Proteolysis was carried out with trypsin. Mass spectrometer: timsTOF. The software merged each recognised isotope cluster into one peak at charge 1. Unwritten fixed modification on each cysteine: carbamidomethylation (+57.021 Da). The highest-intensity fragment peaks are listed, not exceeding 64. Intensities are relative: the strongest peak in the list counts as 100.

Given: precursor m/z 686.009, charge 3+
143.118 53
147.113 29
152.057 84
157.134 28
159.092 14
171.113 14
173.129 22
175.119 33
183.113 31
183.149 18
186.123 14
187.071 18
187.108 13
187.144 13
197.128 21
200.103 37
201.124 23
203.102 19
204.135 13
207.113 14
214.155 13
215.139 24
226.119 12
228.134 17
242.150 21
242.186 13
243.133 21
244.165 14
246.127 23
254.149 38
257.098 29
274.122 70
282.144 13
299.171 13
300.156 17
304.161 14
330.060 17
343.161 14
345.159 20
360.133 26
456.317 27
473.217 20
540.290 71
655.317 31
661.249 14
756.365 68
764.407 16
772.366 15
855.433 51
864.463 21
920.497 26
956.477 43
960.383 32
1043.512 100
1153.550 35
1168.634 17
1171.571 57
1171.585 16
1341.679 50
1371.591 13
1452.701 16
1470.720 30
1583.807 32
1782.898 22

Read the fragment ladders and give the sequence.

With a charge of 3+, the precursor at m/z 686.009 amounts to 2055.005 Da as a neutral molecule.

y ions, from the C-terminus, starting at water plus a proton (19.018):
y1 175.119: +156.101 = R
y2 304.161: +129.042 = E
y4 540.290: +236.129 = a mass that would fit H + V
y5 655.317: +115.027 = D
y6 756.365: +101.048 = T
y7 855.433: +99.068 = V
y8 956.477: +101.044 = T
y9 1043.512: +87.035 = S
y10 1171.571: +128.059 = Q
y12 1341.679: +170.108 = a mass that would fit A + V, or G + L/I
y13 1470.720: +129.041 = E
y14 1583.807: +113.087 = L/I
y16 1782.898: +199.091 = a mass that would fit A + Q
What is left from the last y ion to MH+: 273.11 = a mass that would fit C(+57.02) + L/I, or S + W

b ions, from the N-terminus, starting at a proton (1.007):
b2 274.122: +273.115 = a mass that would fit C(+57.02) + L/I, or S + W
b3 345.159: +71.037 = A
b4 473.217: +128.058 = Q
b ion 772.366: +299.149 = a mass that would fit L/I + W

b 772.366 plus y 1341.679 differs from the neutral mass plus two protons by 57.03 = G
b 772.366 plus y 1171.571 differs from the neutral mass plus two protons by 113.08 = L/I

Sequence with mass gaps: {273.115}AQLEGLQSTVTD{236.129}ER. I and L are not distinguished.

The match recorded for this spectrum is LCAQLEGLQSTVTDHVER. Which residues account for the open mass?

The gap of 273.115 is LC[Carbamidomethyl], calculated 273.115.
The gap of 236.129 is HV, calculated 236.127.
Peptide mass: 2055.006 Da (calculated).

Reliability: almost certain
Peaks accounted for: 175.119: y1, 304.161: y2, 540.290: y4, 655.317: y5, 756.365: y6, 855.433: y7, 956.477: y8, 1043.512: y9, 1171.571: y10, 1341.679: y12, 1470.720: y13, 1583.807: y14, 1782.898: y16, 274.122: b2, 345.159: b3, 473.217: b4, 772.366: b7, 1452.701: y13-H2O, 246.127: a2, 143.118: int. GL-CO, 171.113: int. GL, 173.129: int. TV-CO, 183.113: int. TV-H2O, 187.071: int. EG, 200.103: int. AQ, 201.124: int. TV, 214.155: int. QL-CO, 215.139: int. LE-CO, 242.150: int. QL, 243.133: int. LE, 282.144: int. LEG-H2O, 299.171: int. GLQ, 300.156: int. LEG, 360.133: int. CAQ